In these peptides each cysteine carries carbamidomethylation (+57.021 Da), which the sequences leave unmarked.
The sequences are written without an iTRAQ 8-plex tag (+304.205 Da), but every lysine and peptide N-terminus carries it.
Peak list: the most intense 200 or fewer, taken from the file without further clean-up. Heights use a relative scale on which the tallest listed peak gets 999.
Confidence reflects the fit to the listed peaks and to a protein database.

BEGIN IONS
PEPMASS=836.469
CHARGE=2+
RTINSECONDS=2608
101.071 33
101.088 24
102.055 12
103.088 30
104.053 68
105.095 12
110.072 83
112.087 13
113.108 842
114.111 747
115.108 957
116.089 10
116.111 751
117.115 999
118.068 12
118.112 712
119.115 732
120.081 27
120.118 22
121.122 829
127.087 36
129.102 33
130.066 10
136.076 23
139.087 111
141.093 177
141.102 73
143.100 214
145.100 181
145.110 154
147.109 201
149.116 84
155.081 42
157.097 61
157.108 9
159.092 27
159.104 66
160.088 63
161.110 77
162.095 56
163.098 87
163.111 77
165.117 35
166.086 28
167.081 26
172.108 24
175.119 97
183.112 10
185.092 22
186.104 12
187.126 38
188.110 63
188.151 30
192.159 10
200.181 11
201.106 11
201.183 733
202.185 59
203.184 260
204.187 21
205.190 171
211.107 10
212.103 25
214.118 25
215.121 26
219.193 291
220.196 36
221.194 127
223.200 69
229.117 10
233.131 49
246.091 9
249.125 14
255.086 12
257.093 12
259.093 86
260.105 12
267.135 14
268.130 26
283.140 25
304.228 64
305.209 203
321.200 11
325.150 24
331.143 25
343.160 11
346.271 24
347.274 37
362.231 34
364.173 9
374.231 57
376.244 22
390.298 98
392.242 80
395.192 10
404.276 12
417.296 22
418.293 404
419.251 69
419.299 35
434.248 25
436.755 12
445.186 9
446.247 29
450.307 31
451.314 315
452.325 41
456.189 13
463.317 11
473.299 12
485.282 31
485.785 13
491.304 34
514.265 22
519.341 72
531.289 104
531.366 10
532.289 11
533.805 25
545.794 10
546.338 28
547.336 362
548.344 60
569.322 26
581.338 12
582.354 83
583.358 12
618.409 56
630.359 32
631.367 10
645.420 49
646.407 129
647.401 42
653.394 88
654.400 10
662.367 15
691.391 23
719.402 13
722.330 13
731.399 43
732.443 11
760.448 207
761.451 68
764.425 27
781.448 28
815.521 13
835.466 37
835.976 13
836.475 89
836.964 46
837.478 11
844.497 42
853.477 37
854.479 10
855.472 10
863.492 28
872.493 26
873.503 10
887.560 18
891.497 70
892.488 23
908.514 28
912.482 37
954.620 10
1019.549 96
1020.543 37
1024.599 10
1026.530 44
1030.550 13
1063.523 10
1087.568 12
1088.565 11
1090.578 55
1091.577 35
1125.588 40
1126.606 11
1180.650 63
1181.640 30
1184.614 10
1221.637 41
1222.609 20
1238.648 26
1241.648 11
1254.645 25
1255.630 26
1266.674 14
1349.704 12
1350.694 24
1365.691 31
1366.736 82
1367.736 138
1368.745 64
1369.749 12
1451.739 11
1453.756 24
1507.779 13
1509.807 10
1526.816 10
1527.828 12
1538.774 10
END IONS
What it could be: {"LEVNMQAMK": "99%"}
PTMs: only the fixed ones; Theoretical neutral mass: 1670.9309 Da; Bond coverage: 8 of 8; Measured neutral mass: 1670.923 Da
Peak assignments: imm Q 101.07 | imm E 102.06 | imm M 104.05 | reporter 113.11 | reporter 114.11 | reporter 115.11 | reporter 116.11 | reporter 117.12 | reporter 118.11 | reporter 119.12 | reporter 120.12 | reporter 121.12 | intact tag 305.21 | int EVN-H2O 325.15 | int MQA 331.14 | int EVN 343.16 | a1+ 390.30 | b1+ 418.29 | b1+ iso1 419.30 | int NMQA 445.19 | y1+ 451.31 | a2+ 519.34 | b2+ 547.34 | b2+ iso1 548.34 | y2+ 582.35 | y2+ iso1 583.36 | a3+ 618.41 | b3+ 646.41 | y3+ 653.39 | y3+ iso1 654.40 | b4+ 760.45 | b4+ iso1 761.45 | y4-NH3+ 764.43 | y4+ 781.45 | a5+ 863.49 | b5+ 891.50 | y5+ 912.48 | b6+ 1019.55 | y6+ 1026.53 | b7+ 1090.58 | b7+ iso1 1091.58 | y7+ 1125.59 | b8+ 1221.64 | y8+ 1254.65

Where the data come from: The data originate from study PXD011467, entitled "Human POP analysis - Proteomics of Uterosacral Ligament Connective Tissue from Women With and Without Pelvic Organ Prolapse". The sample was taken from Homo sapiens. Experimental condition: material: uterosacral ligament connective tissue. The protein sample was treated with trypsin for digestion. The data come from Q Exactive.